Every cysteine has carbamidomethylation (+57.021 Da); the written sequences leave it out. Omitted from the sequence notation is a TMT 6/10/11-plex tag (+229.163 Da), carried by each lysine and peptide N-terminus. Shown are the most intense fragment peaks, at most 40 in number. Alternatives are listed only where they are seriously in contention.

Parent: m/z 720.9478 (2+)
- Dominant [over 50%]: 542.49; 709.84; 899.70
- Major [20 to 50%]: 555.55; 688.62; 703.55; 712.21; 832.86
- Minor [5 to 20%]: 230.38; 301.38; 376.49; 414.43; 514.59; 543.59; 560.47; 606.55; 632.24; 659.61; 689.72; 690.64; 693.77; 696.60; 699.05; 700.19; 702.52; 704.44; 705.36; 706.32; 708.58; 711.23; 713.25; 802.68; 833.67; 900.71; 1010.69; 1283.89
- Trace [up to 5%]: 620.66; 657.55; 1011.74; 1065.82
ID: ALQPPVTEK
Reliability: almost certain, 99%
Mods: only the fixed ones
Formula: C60[13C]8H115N13[15N]2O18
Explained intensity: 45%
Backbone bonds with an ion: 6 of 8
Source protein: Nuclear pore complex protein Nup214 (Nup214, Q80U93)
Location: 677-685
Species: Mus musculus
Observed mass: 1439.881 Da
Marked peaks: 301.38 -> b(1), 376.49 -> y(1), 414.43 -> b(2), 542.49 -> b(3), 543.59 -> b(3) isotope, 606.55 -> y(3), 688.62 -> y(4)-NH3, 689.72 -> y(4)-NH3 isotope, 708.58 -> a(5), 712.21 -> precursor-H2O++, 802.68 -> y(5), 899.70 -> y(6), 900.71 -> y(6) isotope, 1010.69 -> y(7)-NH3, 1011.74 -> y(7)-NH3 isotope, 1065.82 -> b(8)

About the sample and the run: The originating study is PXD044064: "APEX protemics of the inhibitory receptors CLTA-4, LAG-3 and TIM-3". Source organism: Mus musculus. CL4 CTL expressing APEX2-receptor-GFP labelled with biotin-phenol/H2O2 for 30 s, quenched, lysed, streptavidin bead enrichment, tryptic digestion, TMT 6-plex labelling, LC-MS/MS on Orbitrap Fusion; seaMass quantification. Conditions of this sample: strain: CL4 TCR transgenic BALB/c; material: CD8+ cytotoxic T cells; medium: IL-2 medium; extract: streptavidin pull-down of APEX2 biotinylated proteins. Proteins were proteolysed with trypsin. Instrument: Orbitrap Fusion, CID. The fragment scans are low resolution (about ±0.5 m/z).